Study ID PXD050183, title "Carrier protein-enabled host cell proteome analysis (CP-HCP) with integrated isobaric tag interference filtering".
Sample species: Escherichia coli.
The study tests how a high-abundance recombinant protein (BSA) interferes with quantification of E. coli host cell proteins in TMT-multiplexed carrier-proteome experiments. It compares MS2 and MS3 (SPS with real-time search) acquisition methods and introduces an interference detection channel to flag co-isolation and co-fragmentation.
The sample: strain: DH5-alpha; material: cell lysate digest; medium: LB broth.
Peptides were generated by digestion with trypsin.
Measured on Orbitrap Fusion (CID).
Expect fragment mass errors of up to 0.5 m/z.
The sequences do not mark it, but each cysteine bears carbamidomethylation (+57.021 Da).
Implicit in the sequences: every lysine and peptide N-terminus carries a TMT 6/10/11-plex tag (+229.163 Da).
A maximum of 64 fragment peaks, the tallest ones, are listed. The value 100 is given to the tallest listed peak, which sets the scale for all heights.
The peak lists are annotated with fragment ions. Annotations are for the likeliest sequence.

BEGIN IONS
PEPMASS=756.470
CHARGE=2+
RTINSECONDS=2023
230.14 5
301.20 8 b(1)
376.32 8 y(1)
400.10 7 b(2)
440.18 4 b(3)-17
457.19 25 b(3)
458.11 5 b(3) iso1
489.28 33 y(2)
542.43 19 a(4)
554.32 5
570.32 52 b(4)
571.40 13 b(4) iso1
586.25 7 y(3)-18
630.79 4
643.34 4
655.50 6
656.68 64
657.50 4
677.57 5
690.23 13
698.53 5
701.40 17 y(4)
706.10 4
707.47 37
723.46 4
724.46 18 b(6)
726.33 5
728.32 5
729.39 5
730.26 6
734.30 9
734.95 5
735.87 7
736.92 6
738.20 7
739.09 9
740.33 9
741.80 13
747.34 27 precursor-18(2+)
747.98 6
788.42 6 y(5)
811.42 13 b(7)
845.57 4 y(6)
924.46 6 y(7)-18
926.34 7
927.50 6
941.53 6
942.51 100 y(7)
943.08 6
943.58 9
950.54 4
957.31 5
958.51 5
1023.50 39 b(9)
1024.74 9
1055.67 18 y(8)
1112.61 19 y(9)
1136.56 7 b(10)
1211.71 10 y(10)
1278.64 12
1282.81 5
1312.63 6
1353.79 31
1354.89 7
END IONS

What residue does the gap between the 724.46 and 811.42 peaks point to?
The gap is 86.96, which matches serine (S), residue mass 87.03.

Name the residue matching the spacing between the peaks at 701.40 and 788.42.
Here the gap is 87.02, a match for serine (S) with its residue mass of 87.03.

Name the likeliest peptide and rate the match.
AVGLPGSPDLK
Chance of being right: 99%

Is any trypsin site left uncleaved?
There are none.

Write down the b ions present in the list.
b1, b2, b3, b4, b6, b7, b9 and b10.